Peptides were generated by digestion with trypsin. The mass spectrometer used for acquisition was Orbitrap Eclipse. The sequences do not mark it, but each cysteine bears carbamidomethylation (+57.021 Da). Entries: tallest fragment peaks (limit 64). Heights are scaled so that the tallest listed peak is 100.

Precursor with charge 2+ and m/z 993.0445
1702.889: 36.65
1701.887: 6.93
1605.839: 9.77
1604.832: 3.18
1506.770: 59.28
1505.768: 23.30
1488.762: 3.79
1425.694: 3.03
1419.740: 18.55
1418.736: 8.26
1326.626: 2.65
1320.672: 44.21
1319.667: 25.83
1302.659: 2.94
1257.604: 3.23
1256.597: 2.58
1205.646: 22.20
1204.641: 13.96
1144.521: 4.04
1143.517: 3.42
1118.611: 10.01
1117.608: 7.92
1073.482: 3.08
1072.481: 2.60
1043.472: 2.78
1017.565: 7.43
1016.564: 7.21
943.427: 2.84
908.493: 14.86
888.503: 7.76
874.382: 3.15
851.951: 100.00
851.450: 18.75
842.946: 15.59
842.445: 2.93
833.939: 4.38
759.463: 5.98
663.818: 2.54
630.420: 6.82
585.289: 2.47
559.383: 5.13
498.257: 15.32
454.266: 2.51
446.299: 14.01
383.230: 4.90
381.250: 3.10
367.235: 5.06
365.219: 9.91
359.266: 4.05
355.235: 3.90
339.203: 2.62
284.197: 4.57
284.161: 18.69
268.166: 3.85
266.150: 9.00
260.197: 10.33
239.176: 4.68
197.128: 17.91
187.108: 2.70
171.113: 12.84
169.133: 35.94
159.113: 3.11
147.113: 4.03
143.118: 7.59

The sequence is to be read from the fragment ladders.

From precursor m/z 993.0445 and charge 2+, the neutral mass comes to 1984.074 Da.

We read the y series from the C-terminus, starting from water plus a proton (19.018):
y1 147.113: +128.095 = K
y2 260.197: +113.084 = L/I
y3 359.266: +99.069 = V
y4 446.299: +87.033 = S
y5 559.383: +113.084 = L/I
y6 630.420: +71.037 = A
y7 759.463: +129.043 = E
y8 888.503: +129.040 = E
y9 1016.564: +128.061 = Q
y10 1117.608: +101.044 = T
y11 1204.641: +87.033 = S
y12 1319.667: +115.026 = D
y13 1418.736: +99.069 = V
y14 1505.768: +87.032 = S
y15 1604.832: +99.064 = V
y16 1701.887: +97.055 = P
How far from the last y ion to MH+? 283.19 = residues left unassigned

b ions in order from the N-terminus, measured from a proton (1.007):
b2 171.113: +170.106 = a mass that would fit A + V, or G + L/I
b3 284.197: +113.084 = L/I
b4 381.250: +97.053 = P

So far the sequence reads {170.106}LPVSVDSTQEEALSVLK, with masses in place of the unread parts. Each L may be isoleucine.

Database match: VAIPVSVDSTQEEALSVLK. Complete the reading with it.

170.106: VA, 170.106 by calculation
Its calculated mass is 1984.073 Da, and the precursor gives 1984.074.

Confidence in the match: very strong, 99%
Interpreted peaks: y1 +K (147.113), y2 +L (260.197), y3 +V (359.266), y4 +S (446.299), y5 +L (559.383), y6 +A (630.420), y7 +E (759.463), y8 +E (888.503), y9 +Q (1016.564), y10 +T (1117.608), y11 +S (1204.641), y12 +D (1319.667), y13 +V (1418.736), y14 +S (1505.768), y15 +V (1604.832), y16 +P (1701.887), y16²⁺ (851.450), b2 +VA (171.113), b3 +I (284.197), b4 +P (381.250), y16-H2O²⁺ (842.445), a2 (143.118), int PVS-H2O (266.150), int PVS (284.161), int PVSV (383.230), int PVSVD (498.257), int PVSVDS (585.289), y9 M+1 (1017.565), y10 M+1 (1118.611)